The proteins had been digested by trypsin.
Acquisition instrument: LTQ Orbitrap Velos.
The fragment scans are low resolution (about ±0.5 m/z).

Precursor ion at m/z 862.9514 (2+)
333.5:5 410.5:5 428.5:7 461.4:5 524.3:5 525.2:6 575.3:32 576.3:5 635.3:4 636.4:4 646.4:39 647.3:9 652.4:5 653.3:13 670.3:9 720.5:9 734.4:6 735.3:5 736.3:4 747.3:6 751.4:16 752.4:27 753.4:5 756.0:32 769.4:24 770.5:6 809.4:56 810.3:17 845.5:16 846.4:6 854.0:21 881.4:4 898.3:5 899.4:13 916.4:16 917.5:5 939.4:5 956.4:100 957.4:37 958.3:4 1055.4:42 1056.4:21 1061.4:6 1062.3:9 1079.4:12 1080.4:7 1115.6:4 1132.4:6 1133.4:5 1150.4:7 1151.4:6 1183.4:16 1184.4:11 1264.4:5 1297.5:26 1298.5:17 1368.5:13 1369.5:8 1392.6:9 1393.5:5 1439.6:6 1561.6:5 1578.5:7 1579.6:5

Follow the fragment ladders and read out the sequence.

The precursor ion at m/z 862.9514 carries charge 2+, so its neutral mass is 1723.888 Da.

Reading from the C-terminal end, the y series starts at water plus a proton (19.018):
y ion 461.4: +442.4 = a gap of unknown composition
y ion 575.3: +113.9 = N
y ion 646.4: +71.1 = A
y ion 809.4: +163.0 = Y
y ion 956.4: +147.0 = F
y ion 1055.4: +99.0 = V
y ion 1183.4: +128.0 = K/Q
y ion 1297.5: +114.1 = N
y ion 1368.5: +71.0 = A
y ion 1439.6: +71.1 = A
How far from the last y ion to MH+? 285.3 = a mass that would fit E + R, or V + W

b ladder, starting at 1.007 for a proton, read from the N-terminus:
b ion 670.3: +669.3 = a gap of unknown composition
b ion 769.4: +99.1 = V
b ion 916.4: +147.0 = F
b ion 1079.4: +163.0 = Y
b ion 1150.4: +71.0 = A
b ion 1264.4: +114.0 = N
b ion 1392.6: +128.2 = K/Q
Going from the last b ion to the whole peptide (MH+ minus water): 314.3 = a mass that would fit K/Q + W

These singly charged ions give only part of the sequence: <gap 285.3>AAN(K/Q)VFYAN(K/Q)<gap 314.3>.

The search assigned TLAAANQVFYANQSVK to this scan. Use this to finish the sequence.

The gap of 285.3 is TLA, calculated 285.169.
The gap of 314.3 is SVK, calculated 314.195.
Total: 1723.889 Da calculated, 1723.888 Da from the precursor.

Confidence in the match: 99%
Peak annotations:
y4	461.4
y5	575.3
y6	646.4
y7	809.4
y8	956.4
y9	1055.4
y10	1183.4
y11	1297.5
y12	1368.5
y13	1439.6
y13^2	720.5
y14^2	756.0
b7	670.3
b8	769.4
b9	916.4
b10	1079.4
b11	1150.4
b12	1264.4
b13	1392.6
y8-17	939.4
b6-18	524.3
b6-17	525.2
b7-18	652.4
b7-17	653.3
b8-18	751.4
b8-17	752.4
b9-18	898.3
b9-17	899.4
b10-18	1061.4
b10-17	1062.3
b11-18	1132.4
b15-17	1561.6
precursor-18^2	854.0
y5 iso1	576.3
y6 iso1	647.3
b8-17 iso1	753.4
b8 iso1	770.5
y7 iso1	810.3
b9 iso1	917.5
y8 iso1	957.4
y9 iso1	1056.4
b10 iso1	1080.4
b11 iso1	1151.4
y10 iso1	1184.4
y11 iso1	1298.5
y12 iso1	1369.5
b13 iso1	1393.5